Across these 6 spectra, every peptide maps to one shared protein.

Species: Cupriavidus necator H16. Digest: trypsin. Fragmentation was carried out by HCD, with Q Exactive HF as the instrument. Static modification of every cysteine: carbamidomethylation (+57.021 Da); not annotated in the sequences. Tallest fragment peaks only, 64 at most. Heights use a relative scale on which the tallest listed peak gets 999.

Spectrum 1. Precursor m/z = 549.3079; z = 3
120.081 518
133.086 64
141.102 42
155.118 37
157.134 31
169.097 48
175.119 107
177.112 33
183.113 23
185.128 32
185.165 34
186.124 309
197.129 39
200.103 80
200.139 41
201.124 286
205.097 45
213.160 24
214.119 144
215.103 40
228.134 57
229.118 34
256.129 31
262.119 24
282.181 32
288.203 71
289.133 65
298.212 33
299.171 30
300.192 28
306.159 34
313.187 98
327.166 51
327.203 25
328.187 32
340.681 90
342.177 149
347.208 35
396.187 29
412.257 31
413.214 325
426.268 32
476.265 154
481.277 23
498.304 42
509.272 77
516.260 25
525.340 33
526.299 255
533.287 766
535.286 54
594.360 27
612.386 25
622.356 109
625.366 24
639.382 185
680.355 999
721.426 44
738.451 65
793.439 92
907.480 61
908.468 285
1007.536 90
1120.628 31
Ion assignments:
  680.355 y6
  533.287 y5
  120.081 F immonium
  413.214 b4
  186.124 a2
  201.124 int(N[Deamidated]I-CO)
  908.468 y8
  526.299 b5
  639.382 b6
  476.265 y4
  342.177 b3
  214.119 b2
  622.356 b6-NH3
  175.119 y1
  313.187 int(QAI)
  793.439 y7
  340.681 y6++
  1007.536 y9
  200.103 int(QA)
  509.272 b5-NH3
  289.133 y2-NH3
  738.451 b7
  228.134 int(VQ)
  205.097 int(FG)
  721.426 b7-NH3
  498.304 a5
  200.139 int(VQ-CO)
  215.103 int(VN[Deamidated])
  229.118 int(N[Deamidated]I)
  185.165 int(LV-CO)
  306.159 y2
  298.212 int(AIL)
  426.268 int(QAIL)
  328.187 int(LVN[Deamidated])
  185.128 int(AI)
  412.257 int(VQAI)
  1120.628 y10
  157.134 int(AI-CO)
  299.171 int(VQA)
  396.187 b4-NH3
  516.260 y5-NH3
  262.119 int(FGG)
  213.160 int(LV)
Top candidate: NVQAILVN[Deamidated]IFGGIMR - almost certain

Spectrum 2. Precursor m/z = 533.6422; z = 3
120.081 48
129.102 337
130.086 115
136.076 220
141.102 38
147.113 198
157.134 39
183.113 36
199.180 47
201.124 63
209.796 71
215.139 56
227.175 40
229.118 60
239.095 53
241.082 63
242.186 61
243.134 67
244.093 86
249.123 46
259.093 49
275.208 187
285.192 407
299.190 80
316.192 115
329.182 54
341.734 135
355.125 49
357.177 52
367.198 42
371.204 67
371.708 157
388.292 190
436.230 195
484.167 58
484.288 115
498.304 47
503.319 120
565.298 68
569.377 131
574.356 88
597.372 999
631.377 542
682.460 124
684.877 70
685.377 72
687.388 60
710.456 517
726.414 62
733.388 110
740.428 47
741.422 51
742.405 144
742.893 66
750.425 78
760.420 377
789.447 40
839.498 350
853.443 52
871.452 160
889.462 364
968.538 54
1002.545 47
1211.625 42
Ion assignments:
  597.372 b5
  631.377 y6
  710.456 b6
  760.420 y7
  889.462 y8
  839.498 b7
  129.102 y1-H2O
  147.113 y1
  436.230 y8-H2O++
  388.292 y3
  275.208 y2
  871.452 y8-H2O
  371.708 y7-H2O++
  742.405 y7-H2O
  569.377 a5
  682.460 a6
  503.319 y4
  316.192 y6++
  484.288 b4
  130.086 y1-NH3
  574.356 y5
  244.093 int(GAD)
  299.190 b5++
  750.425 y13++
  371.204 b3
  243.134 int(IE)
  201.124 int(DI-CO)
  241.082 int(EE-H2O)
  242.186 int(IK)
  229.118 int(DI)
  215.139 int(IE-CO)
  968.538 b8
  357.177 int(GADI)
  741.422 y13-H2O++
  259.093 int(EE)
  199.180 int(LL-CO)
  498.304 int(N[Deamidated]RLL)
  1002.545 y9
  1211.625 b11
  227.175 int(LL)
Top candidate: VN[Deamidated]RLLIEEGADIKK - almost certain

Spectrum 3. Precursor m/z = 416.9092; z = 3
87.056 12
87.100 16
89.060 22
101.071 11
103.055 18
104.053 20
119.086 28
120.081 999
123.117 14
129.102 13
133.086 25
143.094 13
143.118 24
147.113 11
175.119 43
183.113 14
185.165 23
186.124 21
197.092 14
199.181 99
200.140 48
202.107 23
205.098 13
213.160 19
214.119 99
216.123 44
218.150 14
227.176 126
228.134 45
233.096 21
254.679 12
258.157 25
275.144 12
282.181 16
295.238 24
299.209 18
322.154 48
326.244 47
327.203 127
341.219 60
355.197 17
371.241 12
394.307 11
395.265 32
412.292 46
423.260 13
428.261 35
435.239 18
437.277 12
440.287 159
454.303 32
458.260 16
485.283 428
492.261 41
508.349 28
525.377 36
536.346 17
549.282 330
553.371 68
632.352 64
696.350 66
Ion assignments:
  120.081 F immonium
  485.283 y5-CH4SO
  549.282 y5
  440.287 b4
  327.203 int(LVN)
  227.176 b2
  214.119 int(VN)
  199.181 a2
  553.371 b5
  696.350 y6
  632.352 y6-CH4SO
  322.154 y2
  200.140 int(NI-CO)
  326.244 b3
  412.292 a4
  228.134 int(NI)
  175.119 y1
  492.261 y4
  525.377 a5
  428.261 y4-CH4SO
  258.157 y2-CH4SO
  185.165 int(LV-CO)
  186.124 int(VN-CO)
  104.053 M immonium
  213.160 int(LV)
  435.239 y3
  536.346 b5-NH3
  423.260 b4-NH3
  205.098 int(FG)
  371.241 y3-CH4SO
  275.144 y5++
  87.056 N immonium
Top candidate: ILVNIFGGIM[Oxidation]R - almost certain

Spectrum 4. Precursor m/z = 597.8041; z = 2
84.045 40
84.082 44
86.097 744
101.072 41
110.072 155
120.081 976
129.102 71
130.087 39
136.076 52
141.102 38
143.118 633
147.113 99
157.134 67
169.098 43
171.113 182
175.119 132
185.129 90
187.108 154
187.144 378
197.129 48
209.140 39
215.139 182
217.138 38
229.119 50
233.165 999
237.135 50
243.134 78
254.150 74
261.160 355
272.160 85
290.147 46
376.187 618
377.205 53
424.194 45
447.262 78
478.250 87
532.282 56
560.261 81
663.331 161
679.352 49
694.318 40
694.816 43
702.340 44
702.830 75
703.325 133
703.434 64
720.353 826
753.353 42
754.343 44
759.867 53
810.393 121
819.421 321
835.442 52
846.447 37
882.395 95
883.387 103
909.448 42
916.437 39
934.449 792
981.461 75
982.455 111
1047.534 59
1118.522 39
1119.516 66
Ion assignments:
  233.165 a2
  120.081 F immonium
  720.353 y8
  934.449 y10
  86.097 L/I immonium
  376.187 b3
  261.160 b2
  819.421 y9
  663.331 y7
  703.325 y8-NH3
  147.113 y1
  478.250 y4
  129.102 y1-H2O
  1047.534 y11
  532.282 b5
  377.205 y3
  229.119 int(LD)
  84.082 K-NH3 immonium
  702.340 y8-H2O
  84.045 E-H2O immonium
  916.437 y10-H2O
  130.087 y1-NH3
Top candidate: FLDVGGGATTEK - almost certain

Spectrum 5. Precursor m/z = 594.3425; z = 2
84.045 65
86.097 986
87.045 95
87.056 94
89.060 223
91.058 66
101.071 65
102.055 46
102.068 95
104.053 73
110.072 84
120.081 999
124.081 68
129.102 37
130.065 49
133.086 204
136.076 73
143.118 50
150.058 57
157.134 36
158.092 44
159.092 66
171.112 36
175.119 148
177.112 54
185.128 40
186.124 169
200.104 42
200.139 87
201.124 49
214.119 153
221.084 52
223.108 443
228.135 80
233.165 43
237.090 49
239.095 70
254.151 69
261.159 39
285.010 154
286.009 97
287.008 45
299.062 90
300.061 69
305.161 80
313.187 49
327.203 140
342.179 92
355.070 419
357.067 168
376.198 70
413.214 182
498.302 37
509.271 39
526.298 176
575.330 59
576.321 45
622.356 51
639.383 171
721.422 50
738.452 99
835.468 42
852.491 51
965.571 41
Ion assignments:
  120.081 F immonium
  86.097 L/I immonium
  223.108 y2
  413.214 b4
  526.298 b5
  639.383 b6
  186.124 a2
  214.119 b2
  327.203 int(LVN)
  738.452 b7
  87.056 a1
  342.179 b3
  200.139 int(VQ-CO)
  228.135 int(VQ)
  84.045 Q-NH3 immonium
  101.071 Q immonium
  622.356 b6-NH3
  852.491 b8
  721.422 b7-NH3
  313.187 int(QAI)
  233.165 int(IF-CO)
  835.468 b8-NH3
  200.104 int(QA)
  965.571 b9
  185.128 int(AI)
  261.159 int(IF)
  509.271 b5-NH3
  498.302 a5
  157.134 int(AI-CO)
Top candidate: NVQAILVNIFG - almost certain

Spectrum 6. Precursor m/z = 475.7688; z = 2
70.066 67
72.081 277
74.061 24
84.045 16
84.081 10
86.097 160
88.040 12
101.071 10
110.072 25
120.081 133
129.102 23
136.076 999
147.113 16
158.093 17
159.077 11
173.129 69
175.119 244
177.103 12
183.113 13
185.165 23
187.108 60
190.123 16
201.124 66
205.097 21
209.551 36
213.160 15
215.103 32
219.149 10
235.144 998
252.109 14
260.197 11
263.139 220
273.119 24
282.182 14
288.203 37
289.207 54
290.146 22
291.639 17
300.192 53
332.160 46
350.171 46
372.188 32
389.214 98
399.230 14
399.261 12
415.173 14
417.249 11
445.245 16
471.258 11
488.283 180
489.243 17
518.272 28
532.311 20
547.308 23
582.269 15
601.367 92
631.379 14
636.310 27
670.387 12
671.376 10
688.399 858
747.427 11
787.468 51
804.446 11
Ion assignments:
  136.076 Y immonium
  235.144 a2
  688.399 y6
  72.081 V immonium
  175.119 y1
  263.139 b2
  488.283 y4
  86.097 L/I immonium
  389.214 y3
  601.367 y5
  173.129 int(SL-CO)
  201.124 int(SL)
  187.108 int(VS)
  300.192 int(VSL)
  787.468 y7
  332.160 b3-H2O
  350.171 b3
  215.103 int(VD)
  372.188 y3-NH3
  273.119 y2-NH3
  185.165 int(LV-CO)
  290.146 y2
  158.093 y1-NH3
  445.245 b4-H2O
  213.160 int(LV)
  282.182 int(VSL-H2O)
  183.113 int(SL-H2O)
  670.387 y6-H2O
  399.261 int(VSLV)
  88.040 D immonium
  471.258 y4-NH3
  671.376 y6-NH3
Top candidate: YVSLVVDR - almost certain

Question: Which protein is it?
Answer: Succinate--CoA ligase [ADP-forming] subunit beta (sucC, Q0KE75).

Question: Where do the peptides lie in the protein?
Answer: VNRLLIEEGADIKK (93-106), YVSLVVDR (109-116), FLDVGGGATTEK (286-297), NVQAILVNIFG (310-320), NVQAILVNIFGGIMR (310-324), ILVNIFGGIMR (314-324).

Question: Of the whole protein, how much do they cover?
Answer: 49 out of 388 residues (13%).